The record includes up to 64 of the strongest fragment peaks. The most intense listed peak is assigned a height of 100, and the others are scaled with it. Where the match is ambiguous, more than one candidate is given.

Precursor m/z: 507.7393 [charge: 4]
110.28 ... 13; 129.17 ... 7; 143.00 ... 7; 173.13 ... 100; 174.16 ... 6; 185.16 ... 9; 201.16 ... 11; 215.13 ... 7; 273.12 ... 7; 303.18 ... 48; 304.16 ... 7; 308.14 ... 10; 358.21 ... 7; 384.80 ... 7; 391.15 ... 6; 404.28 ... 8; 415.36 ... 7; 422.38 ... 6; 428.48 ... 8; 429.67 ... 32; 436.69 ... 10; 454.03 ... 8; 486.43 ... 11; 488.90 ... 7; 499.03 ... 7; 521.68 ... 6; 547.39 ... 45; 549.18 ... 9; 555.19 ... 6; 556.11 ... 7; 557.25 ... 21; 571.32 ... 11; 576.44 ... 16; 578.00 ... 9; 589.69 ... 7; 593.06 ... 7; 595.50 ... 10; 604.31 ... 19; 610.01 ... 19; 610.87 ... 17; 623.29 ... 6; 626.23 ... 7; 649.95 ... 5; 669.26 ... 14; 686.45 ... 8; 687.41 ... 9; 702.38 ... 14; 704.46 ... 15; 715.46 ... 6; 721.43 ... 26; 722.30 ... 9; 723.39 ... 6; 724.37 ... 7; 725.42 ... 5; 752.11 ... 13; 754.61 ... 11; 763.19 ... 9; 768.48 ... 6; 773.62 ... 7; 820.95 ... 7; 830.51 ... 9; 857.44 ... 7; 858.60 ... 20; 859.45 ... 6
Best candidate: SLTSHGFNAAALHGDMDQR (0.99)
Calculated mass: 2026.9279 Da
Mass error: +0.1 ppm
Explained intensity: 49%
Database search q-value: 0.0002
Neutral mass: 2026.928 Da
Order taken from the database: S1-L2, T3-S4, G6-F7, G14-D15, M16-D17, Q18-R19
Ions assigned:
110.28 ... 13 = Imm-H; 129.17 ... 7 = ?; 143.00 ... 7 = ?; 173.13 ... 100 = a(2); 174.16 ... 6 = ?; 185.16 ... 9 = ?; 201.16 ... 11 = b(2); 215.13 ... 7 = ?; 273.12 ... 7 = ?; 303.18 ... 48 = y(2); 304.16 ... 7 = ?; 308.14 ... 10 = ?; 358.21 ... 7 = ?; 384.80 ... 7 = ?; 391.15 ... 6 = ?; 404.28 ... 8 = ?; 415.36 ... 7 = ?; 422.38 ... 6 = ?; 428.48 ... 8 = ?; 429.67 ... 32 = y(7)^2; 436.69 ... 10 = ?; 454.03 ... 8 = ?; 486.43 ... 11 = y(8)^2; 488.90 ... 7 = ?; 499.03 ... 7 = ?; 521.68 ... 6 = ?; 547.39 ... 45 = y(15)^3; 549.18 ... 9 = y(4); 555.19 ... 6 = ?; 556.11 ... 7 = ?; 557.25 ... 21 = y(10)^2; 571.32 ... 11 = ?; 576.44 ... 16 = ?; 578.00 ... 9 = ?; 589.69 ... 7 = ?; 593.06 ... 7 = y(11)^2; 595.50 ... 10 = ?; 604.31 ... 19 = ?; 610.01 ... 19 = ?; 610.87 ... 17 = ?; 623.29 ... 6 = ?; 626.23 ... 7 = ?; 649.95 ... 5 = y(12)^2; 669.26 ... 14 = ?; 686.45 ... 8 = ?; 687.41 ... 9 = ?; 702.38 ... 14 = a(7); 704.46 ... 15 = ?; 715.46 ... 6 = ?; 721.43 ... 26 = y(6); 722.30 ... 9 = y(6) iso1; 723.39 ... 6 = ?; 724.37 ... 7 = ?; 725.42 ... 5 = ?; 752.11 ... 13 = y(14)^2; 754.61 ... 11 = ?; 763.19 ... 9 = ?; 768.48 ... 6 = ?; 773.62 ... 7 = ?; 820.95 ... 7 = ?; 830.51 ... 9 = ?; 857.44 ... 7 = ?; 858.60 ... 20 = y(7); 859.45 ... 6 = y(7) iso1

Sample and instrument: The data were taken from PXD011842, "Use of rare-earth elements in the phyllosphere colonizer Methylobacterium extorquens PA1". The analysed material came from Methylorubrum extorquens PA1. Sample details: strain: PA1; material: bacterial cells. Proteins were proteolysed with trypsin. The fragmentation method was HCD, and the measurements were made on Orbitrap Fusion. Fragment tolerance: 0.5 m/z.